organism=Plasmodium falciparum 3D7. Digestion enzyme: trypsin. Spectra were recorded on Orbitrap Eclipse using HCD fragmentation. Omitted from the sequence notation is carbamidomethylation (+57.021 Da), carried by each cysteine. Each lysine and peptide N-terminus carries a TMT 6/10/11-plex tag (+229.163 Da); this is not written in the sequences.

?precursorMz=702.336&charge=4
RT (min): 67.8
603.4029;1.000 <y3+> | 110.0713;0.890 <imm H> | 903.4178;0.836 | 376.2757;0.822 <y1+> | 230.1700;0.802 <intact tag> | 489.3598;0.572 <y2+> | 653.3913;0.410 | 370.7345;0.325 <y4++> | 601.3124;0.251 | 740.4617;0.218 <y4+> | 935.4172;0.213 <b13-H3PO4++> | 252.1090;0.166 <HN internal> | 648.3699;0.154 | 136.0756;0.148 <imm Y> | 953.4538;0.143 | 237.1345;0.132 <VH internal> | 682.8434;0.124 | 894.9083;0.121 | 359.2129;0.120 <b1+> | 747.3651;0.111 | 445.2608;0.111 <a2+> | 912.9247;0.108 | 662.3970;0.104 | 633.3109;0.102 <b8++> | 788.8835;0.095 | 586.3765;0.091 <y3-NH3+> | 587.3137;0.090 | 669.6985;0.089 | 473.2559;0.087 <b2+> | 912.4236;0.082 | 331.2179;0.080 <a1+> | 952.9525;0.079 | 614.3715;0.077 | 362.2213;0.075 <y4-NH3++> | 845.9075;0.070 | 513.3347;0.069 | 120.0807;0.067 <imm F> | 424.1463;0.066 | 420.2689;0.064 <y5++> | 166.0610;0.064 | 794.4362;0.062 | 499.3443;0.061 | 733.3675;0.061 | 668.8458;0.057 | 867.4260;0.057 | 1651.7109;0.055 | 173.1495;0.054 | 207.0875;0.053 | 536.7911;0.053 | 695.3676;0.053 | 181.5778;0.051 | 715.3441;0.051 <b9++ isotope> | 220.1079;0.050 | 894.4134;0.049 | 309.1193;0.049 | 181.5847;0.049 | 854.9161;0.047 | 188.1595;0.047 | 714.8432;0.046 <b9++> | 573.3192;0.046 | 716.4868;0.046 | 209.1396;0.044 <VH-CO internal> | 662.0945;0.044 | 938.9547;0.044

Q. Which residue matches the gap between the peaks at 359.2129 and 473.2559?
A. The spacing comes out at 114.0430. That corresponds to asparagine (N), residue mass 114.0429.

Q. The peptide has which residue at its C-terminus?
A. Lysine, i.e. K.

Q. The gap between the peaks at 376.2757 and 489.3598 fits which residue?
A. For a gap of 113.0841, the match is leucine or isoleucine (L/I), with residue mass 113.0841.

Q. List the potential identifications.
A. ENM(ox)RVFNEYET(ph)NDVHNIK (confidence 98%)